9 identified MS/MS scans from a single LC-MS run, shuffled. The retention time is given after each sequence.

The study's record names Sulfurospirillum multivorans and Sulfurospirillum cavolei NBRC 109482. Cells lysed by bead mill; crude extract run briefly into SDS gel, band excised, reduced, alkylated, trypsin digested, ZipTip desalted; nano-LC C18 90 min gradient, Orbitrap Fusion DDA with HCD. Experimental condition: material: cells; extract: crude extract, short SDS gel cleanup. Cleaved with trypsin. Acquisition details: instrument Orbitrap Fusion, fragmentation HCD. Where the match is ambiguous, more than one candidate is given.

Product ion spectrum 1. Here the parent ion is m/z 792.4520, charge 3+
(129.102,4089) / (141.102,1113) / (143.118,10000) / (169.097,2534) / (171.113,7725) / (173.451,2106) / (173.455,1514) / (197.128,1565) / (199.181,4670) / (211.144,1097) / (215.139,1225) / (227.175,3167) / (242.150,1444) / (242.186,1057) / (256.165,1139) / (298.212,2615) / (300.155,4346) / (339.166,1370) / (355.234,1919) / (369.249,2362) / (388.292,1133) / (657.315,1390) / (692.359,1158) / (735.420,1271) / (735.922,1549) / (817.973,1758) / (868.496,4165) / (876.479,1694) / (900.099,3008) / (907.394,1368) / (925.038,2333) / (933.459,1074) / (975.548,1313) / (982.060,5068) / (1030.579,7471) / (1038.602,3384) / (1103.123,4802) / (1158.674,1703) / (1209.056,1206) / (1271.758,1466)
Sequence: AVELNLTSYILKPIETSDLKK (99%)
Interpreted peaks: {"y3": 388.292, "y9": 1030.579, "y10": 1158.674, "y11": 1271.758, "y14^2": 817.973, "y15^2": 868.496, "y16^2": 925.038, "y17^2": 982.060, "y18^2": 1038.602, "y19^2": 1103.123, "b2": 171.113, "b3": 300.155, "y1-H2O": 129.102, "a2": 143.118, "int LT-H2O": 197.128, "int IL-CO": 199.181, "int PI": 211.144, "int LT": 215.139, "int IL": 227.175, "int LK": 242.186}
Elution time: 67.8 minutes

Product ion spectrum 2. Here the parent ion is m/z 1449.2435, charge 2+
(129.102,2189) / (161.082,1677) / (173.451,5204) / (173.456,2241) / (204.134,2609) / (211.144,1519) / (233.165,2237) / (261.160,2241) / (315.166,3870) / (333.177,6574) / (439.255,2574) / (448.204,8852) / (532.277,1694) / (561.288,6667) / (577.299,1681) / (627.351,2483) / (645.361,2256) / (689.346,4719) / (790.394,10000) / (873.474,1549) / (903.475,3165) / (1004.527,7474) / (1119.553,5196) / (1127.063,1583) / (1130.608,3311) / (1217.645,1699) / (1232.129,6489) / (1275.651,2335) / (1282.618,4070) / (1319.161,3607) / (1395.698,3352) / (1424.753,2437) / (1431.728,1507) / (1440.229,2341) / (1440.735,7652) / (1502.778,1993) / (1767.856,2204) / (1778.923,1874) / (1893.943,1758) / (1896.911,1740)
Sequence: FLSSPIIDKESGEVLYDTLTQLDEGK (99%)
Interpreted peaks: {"y2": 204.134, "y3": 333.177, "y4": 448.204, "y5": 561.288, "y6": 689.346, "y7": 790.394, "y8": 903.475, "y9": 1004.527, "y10": 1119.553, "y11": 1282.618, "y12": 1395.698, "y16": 1767.856, "y17": 1896.911, "y20^2": 1127.063, "y22^2": 1232.129, "y23^2": 1275.651, "y24^2": 1319.161, "b2": 261.160, "b5": 532.277, "b6": 645.361, "b8": 873.474, "b10": 1130.608, "b11": 1217.645, "b14": 1502.778, "b16": 1778.923, "b17": 1893.943, "y1-H2O": 129.102, "y3-H2O": 315.166, "b6-H2O": 627.351, "a2": 233.165, "parent-H2O^2": 1440.229, "parent-NH3^2": 1440.735, "int PI": 211.144, "int PIID": 439.255}
Elution time: 86.6 minutes

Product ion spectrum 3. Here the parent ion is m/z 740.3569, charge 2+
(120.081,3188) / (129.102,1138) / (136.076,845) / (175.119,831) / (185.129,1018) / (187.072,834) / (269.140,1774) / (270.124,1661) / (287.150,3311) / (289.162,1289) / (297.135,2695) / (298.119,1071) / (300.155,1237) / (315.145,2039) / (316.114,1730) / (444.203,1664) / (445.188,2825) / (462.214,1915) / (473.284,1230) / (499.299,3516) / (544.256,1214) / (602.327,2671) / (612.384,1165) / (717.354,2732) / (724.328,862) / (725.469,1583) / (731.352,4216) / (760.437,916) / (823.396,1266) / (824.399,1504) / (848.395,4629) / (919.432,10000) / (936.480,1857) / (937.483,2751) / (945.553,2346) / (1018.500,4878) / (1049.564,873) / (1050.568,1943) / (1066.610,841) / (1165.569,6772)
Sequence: QWFVAMDEAIGGR (99%)
Interpreted peaks: {"y1": 175.119, "y3": 289.162, "y5": 473.284, "y6": 602.327, "y7": 717.354, "y8": 848.395, "y9": 919.432, "y10": 1018.500, "y11": 1165.569, "b2": 315.145, "b3": 462.214, "b2-H2O": 297.135, "b2-NH3": 298.119, "b3-H2O": 444.203, "b3-NH3": 445.188, "b4-NH3": 544.256, "a2": 287.150, "parent-H2O^2": 731.352, "int AI": 185.129, "F immonium": 120.081}
Probable second peptide in the scan: EGEIIIVDEFTGR (2+), giving b2 187.072, b3 316.114, y6 724.328, y7 823.396, y8 936.480, y9 1049.564
Elution time: 68.3 minutes

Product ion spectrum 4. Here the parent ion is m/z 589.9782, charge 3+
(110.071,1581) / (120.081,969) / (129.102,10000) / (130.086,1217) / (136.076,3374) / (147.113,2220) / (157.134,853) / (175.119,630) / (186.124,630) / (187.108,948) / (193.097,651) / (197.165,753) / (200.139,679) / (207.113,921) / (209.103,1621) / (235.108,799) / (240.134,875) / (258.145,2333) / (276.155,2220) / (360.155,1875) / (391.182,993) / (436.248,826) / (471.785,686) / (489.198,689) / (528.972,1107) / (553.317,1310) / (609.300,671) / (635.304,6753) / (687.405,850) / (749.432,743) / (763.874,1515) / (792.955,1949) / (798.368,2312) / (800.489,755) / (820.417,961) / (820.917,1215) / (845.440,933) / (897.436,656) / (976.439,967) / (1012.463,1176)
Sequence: KLGISEKDVYPFDEK (99%)
Interpreted peaks: {"y1": 147.113, "y2": 276.155, "y3": 391.182, "y5": 635.304, "y6": 798.368, "y7": 897.436, "y8": 1012.463, "y13^2": 763.874, "y14^2": 820.417, "b8^2": 436.248, "y1-H2O": 129.102, "y1-NH3": 130.086, "y2-H2O": 258.145, "int PFD": 360.155, "int PFDE": 489.198, "F immonium": 120.081, "Y immonium": 136.076, "y14^2 isotope": 820.917}
Elution time: 45.3 minutes

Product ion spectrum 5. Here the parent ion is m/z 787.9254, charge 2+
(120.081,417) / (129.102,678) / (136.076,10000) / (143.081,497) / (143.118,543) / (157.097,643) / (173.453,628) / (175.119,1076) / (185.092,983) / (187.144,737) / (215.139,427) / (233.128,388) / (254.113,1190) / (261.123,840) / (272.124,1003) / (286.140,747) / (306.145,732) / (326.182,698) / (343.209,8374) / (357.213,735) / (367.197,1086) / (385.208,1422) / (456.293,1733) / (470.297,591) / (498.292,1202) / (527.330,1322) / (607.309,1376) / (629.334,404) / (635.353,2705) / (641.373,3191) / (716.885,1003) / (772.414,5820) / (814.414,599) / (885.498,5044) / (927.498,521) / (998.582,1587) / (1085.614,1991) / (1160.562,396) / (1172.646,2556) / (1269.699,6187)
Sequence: AAYPSSLLMNAIPAR (99%)
Interpreted peaks: {"y1": 175.119, "y3": 343.209, "y4": 456.293, "y5": 527.330, "y6": 641.373, "y7": 772.414, "y8": 885.498, "y9": 998.582, "y10": 1085.614, "y11": 1172.646, "y12": 1269.699, "y12^2": 635.353, "y13^2": 716.885, "b2": 143.081, "b3": 306.145, "y3-NH3": 326.182, "int PS-CO": 157.097, "int PS": 185.092, "int YP-CO": 233.128, "int PSS-H2O": 254.113, "int YP": 261.123, "int PSS": 272.124, "int PSSL": 385.208, "int PSSLL": 498.292, "int PSSLLM": 629.334, "Y immonium": 136.076}
Elution time: 64.5 minutes

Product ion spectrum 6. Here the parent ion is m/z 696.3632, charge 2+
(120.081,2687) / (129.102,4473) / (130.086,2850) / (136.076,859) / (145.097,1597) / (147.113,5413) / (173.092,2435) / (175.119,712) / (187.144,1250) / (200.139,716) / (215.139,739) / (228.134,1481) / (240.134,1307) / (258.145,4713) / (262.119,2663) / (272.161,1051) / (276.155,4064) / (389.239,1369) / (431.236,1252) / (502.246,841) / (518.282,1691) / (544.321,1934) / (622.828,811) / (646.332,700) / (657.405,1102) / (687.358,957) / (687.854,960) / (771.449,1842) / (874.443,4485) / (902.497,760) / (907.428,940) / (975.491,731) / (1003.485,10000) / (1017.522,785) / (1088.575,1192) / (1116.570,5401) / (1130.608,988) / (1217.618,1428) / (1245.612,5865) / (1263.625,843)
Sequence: FNIDRIDEIEK (99%)
Interpreted peaks: {"y1": 147.113, "y2": 276.155, "y3": 389.239, "y4": 518.282, "y7": 902.497, "y8": 1017.522, "y9": 1130.608, "y10^2": 622.828, "b2": 262.119, "b5": 646.332, "b7": 874.443, "b8": 1003.485, "b8^2": 502.246, "b9": 1116.570, "b10": 1245.612, "y1-H2O": 129.102, "y1-NH3": 130.086, "y2-H2O": 258.145, "a8": 975.491, "a9": 1088.575, "a10": 1217.618, "parent-H2O^2": 687.358, "parent-NH3^2": 687.854, "int NI-CO": 200.139, "int NI": 228.134, "F immonium": 120.081}
Probable second peptide in the scan: TAVQATKASVENLNLLQAGR (3+), giving b2 173.092, y1 175.119, b3 272.161, y4 431.236, y5 544.321, y6 657.405, y7 771.449
Elution time: 47.3 minutes

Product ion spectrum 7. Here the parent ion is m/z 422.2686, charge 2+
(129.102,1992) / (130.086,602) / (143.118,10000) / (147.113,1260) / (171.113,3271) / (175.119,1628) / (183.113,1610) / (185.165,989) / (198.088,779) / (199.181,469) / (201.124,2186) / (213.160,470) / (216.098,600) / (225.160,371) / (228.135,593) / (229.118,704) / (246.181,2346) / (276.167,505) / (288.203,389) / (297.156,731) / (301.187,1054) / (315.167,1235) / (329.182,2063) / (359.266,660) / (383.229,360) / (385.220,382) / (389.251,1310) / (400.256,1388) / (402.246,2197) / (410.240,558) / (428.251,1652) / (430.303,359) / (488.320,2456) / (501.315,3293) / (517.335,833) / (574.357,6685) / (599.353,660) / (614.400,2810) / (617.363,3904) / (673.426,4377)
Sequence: GLVGSAIVK (99%)
Interpreted peaks: {"y1": 147.113, "y2": 246.181, "y3": 359.266, "y4": 430.303, "y5": 517.335, "y6": 574.357, "y7": 673.426, "b2": 171.113, "y1-H2O": 129.102, "y1-NH3": 130.086, "a2": 143.118, "int LV-CO": 185.165, "int GSA-H2O": 198.088, "int LV": 213.160, "int GSA": 216.098, "int VGSA": 315.167, "int GSAI": 329.182}
Probable second peptide in the scan: GGIEVLTR (2+), giving y1 175.119, b3 228.135, y2 276.167, y3 389.251, y4 488.320, y5 617.363
Elution time: 34.0 minutes

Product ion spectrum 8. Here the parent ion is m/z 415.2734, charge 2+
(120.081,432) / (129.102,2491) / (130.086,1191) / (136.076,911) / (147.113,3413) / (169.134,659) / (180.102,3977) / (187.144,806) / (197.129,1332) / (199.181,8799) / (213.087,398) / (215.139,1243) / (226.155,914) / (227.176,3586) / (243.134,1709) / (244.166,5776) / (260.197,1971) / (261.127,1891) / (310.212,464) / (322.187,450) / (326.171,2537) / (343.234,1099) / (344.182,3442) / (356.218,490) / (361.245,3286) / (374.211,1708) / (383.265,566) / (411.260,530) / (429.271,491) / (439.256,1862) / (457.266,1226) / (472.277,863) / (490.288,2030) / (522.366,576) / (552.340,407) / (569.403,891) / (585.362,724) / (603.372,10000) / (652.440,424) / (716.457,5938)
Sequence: ILLETIK (99%)
Interpreted peaks: {"y1": 147.113, "y2": 260.197, "y3": 361.245, "y4": 490.288, "y5": 603.372, "y6": 716.457, "b2": 227.176, "y1-H2O": 129.102, "y1-NH3": 130.086, "y3-H2O": 343.234, "y4-H2O": 472.277, "y5-H2O": 585.362, "b5-H2O": 552.340, "a2": 199.181, "int TI-CO": 187.144, "int TI-H2O": 197.129, "int TI": 215.139, "int LE": 243.134, "int LET-H2O": 326.171, "int LET": 344.182, "int LLE": 356.218, "int LLET": 457.266}
Elution time: 41.3 minutes

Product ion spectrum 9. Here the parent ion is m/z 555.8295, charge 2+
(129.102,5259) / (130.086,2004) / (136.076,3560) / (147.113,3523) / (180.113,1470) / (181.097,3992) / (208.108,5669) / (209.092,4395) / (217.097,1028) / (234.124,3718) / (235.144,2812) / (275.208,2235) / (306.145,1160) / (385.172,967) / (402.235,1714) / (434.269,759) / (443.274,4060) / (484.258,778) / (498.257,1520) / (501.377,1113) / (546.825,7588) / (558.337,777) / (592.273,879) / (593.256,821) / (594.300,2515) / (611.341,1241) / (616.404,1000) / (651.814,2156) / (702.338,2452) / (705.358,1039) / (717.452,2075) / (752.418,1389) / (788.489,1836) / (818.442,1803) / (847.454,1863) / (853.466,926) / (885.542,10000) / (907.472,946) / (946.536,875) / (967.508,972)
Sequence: QPPATDLIKK (99%)
Interpreted peaks: {"y1": 147.113, "y2": 275.208, "y4": 501.377, "y5": 616.404, "y6": 717.452, "y7": 788.489, "y8": 885.542, "y8^2": 443.274, "y1-H2O": 129.102, "y1-NH3": 130.086, "y8-H2O^2": 434.269, "b2-H2O": 208.108, "b2-NH3": 209.092, "b3-NH3": 306.145, "b6-H2O": 592.273, "b6-NH3": 593.256, "b7-H2O": 705.358, "b8-H2O": 818.442, "b9-H2O": 946.536, "parent-H2O^2": 546.825, "int PATD": 385.172, "int PATDL": 498.257, "int PATDLI": 611.341}
Probable second peptide in the scan: NFTDGYNTGHRPGTK (3+), giving y4 402.235, y5 558.337, y7 752.418, y8 853.466, y9 967.508
Elution time: 24.4 minutes